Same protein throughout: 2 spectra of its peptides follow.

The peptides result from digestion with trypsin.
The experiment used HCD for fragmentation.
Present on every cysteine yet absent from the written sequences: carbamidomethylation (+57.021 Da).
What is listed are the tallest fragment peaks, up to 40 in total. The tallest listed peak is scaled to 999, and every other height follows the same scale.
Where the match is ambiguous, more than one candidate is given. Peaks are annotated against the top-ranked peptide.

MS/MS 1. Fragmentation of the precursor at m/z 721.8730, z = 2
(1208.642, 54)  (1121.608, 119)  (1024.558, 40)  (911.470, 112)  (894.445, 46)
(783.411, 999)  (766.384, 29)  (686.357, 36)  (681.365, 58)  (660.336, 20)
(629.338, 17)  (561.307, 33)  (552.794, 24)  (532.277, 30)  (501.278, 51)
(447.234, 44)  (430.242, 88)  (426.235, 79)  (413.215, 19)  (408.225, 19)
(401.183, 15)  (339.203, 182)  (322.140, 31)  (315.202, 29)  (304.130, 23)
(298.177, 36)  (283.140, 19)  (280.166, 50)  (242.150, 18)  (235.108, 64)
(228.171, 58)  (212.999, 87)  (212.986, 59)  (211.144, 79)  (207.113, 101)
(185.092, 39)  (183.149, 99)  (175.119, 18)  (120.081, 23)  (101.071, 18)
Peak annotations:
101.07  imm Q
120.08  imm F
175.12  y1
183.15  int(PL-CO)
185.09  int(SP)
207.11  a2
211.14  int(PL)
235.11  b2
242.15  int(LQ)
280.17  int(SPL-H2O)
283.14  int(QPG)
298.18  int(SPL)
304.13  b3-H2O
322.14  b3
339.20  int(PLQ)
401.18  b4-H2O
413.22  y4-NH3
426.24  int(SPLQ)
430.24  y4
447.23  y9-H2O++
501.28  y5
532.28  b5
552.79  y11-NH3++
561.31  y11++
629.34  y6
660.34  b6
686.36  y7
766.38  y8-NH3
783.41  y8
894.45  y9-NH3
911.47  y9
1024.56  y10
1121.61  y11
1208.64  y12
First choice: SFSPLQPGQAPTGR
Reliability: near certain

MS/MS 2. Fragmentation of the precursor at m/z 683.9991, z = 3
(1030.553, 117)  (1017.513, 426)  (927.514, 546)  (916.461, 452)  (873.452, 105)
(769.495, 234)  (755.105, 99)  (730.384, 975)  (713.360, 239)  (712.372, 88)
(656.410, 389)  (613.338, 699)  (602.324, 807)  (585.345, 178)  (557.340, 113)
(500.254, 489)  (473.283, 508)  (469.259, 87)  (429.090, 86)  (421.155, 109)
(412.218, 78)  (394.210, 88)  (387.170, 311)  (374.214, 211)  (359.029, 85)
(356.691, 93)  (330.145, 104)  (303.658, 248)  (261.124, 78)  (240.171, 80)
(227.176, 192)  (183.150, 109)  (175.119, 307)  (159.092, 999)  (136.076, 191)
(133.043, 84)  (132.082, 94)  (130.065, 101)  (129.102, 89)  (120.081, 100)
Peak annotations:
133.04  imm C(cam)
136.08  imm Y
159.09  imm W
175.12  y1
183.15  a2
261.12  int(PY)
356.69  y6-H2O++
374.21  y3
387.17  int(PMSA)
421.16  int(PYC)
473.28  y4
500.25  b5
585.35  a6
602.32  y5
613.34  b6
712.37  y6-H2O
713.36  y6-NH3
730.38  y6
873.45  b8
916.46  y7
1017.51  y8
First choice: IPMSALPYCTWQEVQAR
Reliability: near certain

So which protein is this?
Autophagy-related protein 9A (ATG9A, Q7Z3C6, Homo sapiens).

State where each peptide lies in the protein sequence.
IPMSALPYCTWQEVQAR (170-186), SFSPLQPGQAPTGR (654-667).

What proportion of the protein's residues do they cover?
Of 839 residues, they cover 31 (4%).